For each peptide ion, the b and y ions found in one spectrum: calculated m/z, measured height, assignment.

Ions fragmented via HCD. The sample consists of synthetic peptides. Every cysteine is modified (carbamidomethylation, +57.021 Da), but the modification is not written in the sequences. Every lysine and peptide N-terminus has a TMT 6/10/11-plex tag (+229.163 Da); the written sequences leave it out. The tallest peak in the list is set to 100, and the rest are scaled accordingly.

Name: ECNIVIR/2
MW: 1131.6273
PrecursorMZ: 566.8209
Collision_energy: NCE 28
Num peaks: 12
175.12 100 y1+
288.20 5 y2+
359.21 18 b1+
387.27 4 y3+
500.36 4 y4+
519.24 4 b2+
614.40 3 y5+
633.29 16 b3+
746.37 25 b4+
774.43 9 y6+
845.44 34 b5+
958.52 25 b6+

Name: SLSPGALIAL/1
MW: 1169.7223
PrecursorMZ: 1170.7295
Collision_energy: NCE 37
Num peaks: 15
203.14 2 y2+
316.22 1 y3+
317.20 62 b1+
429.31 3 y4+
430.29 65 b2+
517.32 100 b3+
614.37 2 b4+
654.42 3 y7+
671.39 33 b5+
741.45 2 y8+
742.43 71 b6+
854.53 1 y9+
855.51 39 b7+
968.60 12 b8+
1039.63 3 b9+

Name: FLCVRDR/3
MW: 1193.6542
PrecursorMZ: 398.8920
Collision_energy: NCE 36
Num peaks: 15
175.12 85 y1+
223.63 2 y3++
273.16 8 y4++
290.15 25 y2+
353.18 7 y5++
377.24 100 b1+
409.72 25 y6++
453.27 6 b5++
490.32 60 b2+
510.78 14 b6++
545.32 2 y4+
650.35 22 b3+
705.35 3 y5+
749.42 3 b4+
818.43 3 y6+

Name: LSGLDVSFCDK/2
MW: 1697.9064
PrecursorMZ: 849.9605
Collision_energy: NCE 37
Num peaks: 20
343.25 49 b1+
376.28 96 y1+
430.29 22 b2+
487.31 23 b3+
491.30 12 y2+
600.39 15 b4+
651.33 24 y3+
715.42 100 b5+
798.40 17 y4+
814.49 20 b6+
885.43 35 y5+
901.52 15 b7+
984.50 33 y6+
1048.59 7 b8+
1099.53 13 y7+
1208.62 5 b9+
1212.61 4 y8+
1269.63 9 y9+
1323.65 22 b10+
1356.67 20 y10+

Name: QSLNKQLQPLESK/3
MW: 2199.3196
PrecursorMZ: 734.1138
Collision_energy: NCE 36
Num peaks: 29
358.23 16 b1+
376.28 27 y1+
401.75 5 y5++
445.26 7 b2+
463.31 28 y2+
515.33 15 b5++
558.34 5 b3+
579.36 44 b6++
592.35 19 y3+
635.90 44 b7++
672.39 8 b4+
699.93 97 b8++
705.43 14 y4+
748.45 3 b9++
764.98 4 y9++
802.49 100 y5+
805.00 7 b10++
822.00 6 y10++
869.52 9 b11++
878.54 3 y11++
913.03 2 b12++
922.06 16 y12++
930.55 11 y6+
1029.65 3 b5+
1043.63 8 y7+
1157.70 6 b6+
1171.69 5 y8+
1270.79 6 b7+
1398.85 7 b8+

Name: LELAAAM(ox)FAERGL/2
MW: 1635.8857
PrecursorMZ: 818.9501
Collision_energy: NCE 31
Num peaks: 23
189.12 4 y2+
343.25 71 b1+
345.22 43 y3+
472.30 100 b2+
474.27 7 y4+
545.30 10 y5+
585.38 57 b3+
656.42 56 b4+
692.37 15 y6+
724.89 39 b11++
727.46 45 b5+
753.40 14 b12++
798.49 53 b6+
839.41 6 y7+
910.45 8 y8+
945.53 19 b7+
981.48 15 y9+
1052.52 16 y10+
1092.60 8 b8+
1163.63 6 b9+
1165.60 15 y11+
1292.68 7 b10+
1294.65 16 y12+

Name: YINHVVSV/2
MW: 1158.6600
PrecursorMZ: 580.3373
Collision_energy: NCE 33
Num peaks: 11
205.12 5 y2+
304.19 2 y3+
379.21 100 b4++
393.23 1 b1+
428.75 43 b5++
478.28 13 b6++
506.32 2 b2+
521.80 4 b7++
620.36 33 b3+
757.42 20 b4+
856.49 3 b5+

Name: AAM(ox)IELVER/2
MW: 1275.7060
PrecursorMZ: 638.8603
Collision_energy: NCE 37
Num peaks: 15
175.12 100 y1+
301.21 37 b1+
304.16 7 y2+
372.24 28 b2+
403.23 5 y3+
516.31 37 y4+
519.28 14 b3+
632.36 9 b4+
645.36 9 y5+
758.44 15 y6+
761.41 22 b5+
874.49 14 b6+
973.56 5 b7+
976.51 3 y8+
1102.60 4 b8+

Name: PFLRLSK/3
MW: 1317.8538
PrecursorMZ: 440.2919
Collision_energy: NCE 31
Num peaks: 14
232.16 7 y2++
288.70 4 y3++
327.22 2 b1+
366.75 4 y4++
372.24 51 b4++
376.28 39 y1+
423.29 5 y5++
428.78 5 b5++
463.31 100 y2+
472.30 7 b6++
474.29 72 b2+
496.83 7 y6++
576.39 68 y3+
587.38 30 b3+

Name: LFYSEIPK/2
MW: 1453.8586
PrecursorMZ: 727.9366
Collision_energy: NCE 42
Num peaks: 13
343.25 47 b1+
376.28 19 y1+
473.33 100 y2+
490.32 28 b2+
586.41 8 y3+
653.39 13 b3+
715.46 3 y4+
740.42 15 b4+
802.49 6 y5+
869.46 39 b5+
965.55 4 y6+
982.54 8 b6+
1112.62 3 y7+

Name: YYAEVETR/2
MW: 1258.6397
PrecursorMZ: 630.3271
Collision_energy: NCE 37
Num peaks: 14
175.12 34 y1+
276.17 100 y2+
393.23 27 b1+
405.21 3 y3+
504.28 20 y4+
556.30 17 b2+
627.33 20 b3+
633.32 4 y5+
704.36 10 y6+
756.38 62 b4+
855.45 26 b5+
867.42 21 y7+
984.49 31 b6+
1085.54 6 b7+

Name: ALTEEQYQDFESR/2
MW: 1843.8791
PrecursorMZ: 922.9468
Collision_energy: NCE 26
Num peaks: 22
175.12 23 y1+
262.15 53 y2+
301.21 44 b1+
414.29 44 b2+
515.34 15 b3+
538.26 100 y4+
644.38 29 b4+
653.29 12 y5+
773.42 29 b5+
781.35 10 y6+
901.48 47 b6+
944.41 14 y7+
1064.55 25 b7+
1072.47 17 y8+
1192.60 15 b8+
1201.51 29 y9+
1307.63 87 b9+
1330.55 18 y10+
1431.60 46 y11+
1454.70 9 b10+
1544.69 27 y12+
1583.74 27 b11+

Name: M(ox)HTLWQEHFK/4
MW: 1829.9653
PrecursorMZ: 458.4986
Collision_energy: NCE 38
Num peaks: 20
257.64 14 b2++
308.16 12 b3++
330.71 26 y3++
364.70 3 b4++
376.28 83 y1+
377.21 12 b1+
395.23 9 y4++
457.74 2 b5++
459.26 8 y5++
514.26 11 b2+
521.77 5 b6++
523.34 100 y2+
552.30 20 y6++
608.84 8 y7++
615.31 5 b3+
659.36 3 y8++
660.40 22 y3+
728.40 5 b4+
789.45 15 y4+
917.50 3 y5+

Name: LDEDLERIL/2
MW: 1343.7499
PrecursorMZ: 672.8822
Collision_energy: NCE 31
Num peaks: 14
245.19 5 y2+
343.25 19 b1+
401.29 27 y3+
458.28 43 b2+
550.79 82 b7++
587.32 28 b3+
607.33 31 b8++
643.41 76 y5+
702.35 100 b4+
758.44 11 y6+
815.43 18 b5+
887.48 37 y7+
944.48 28 b6+
1002.51 17 y8+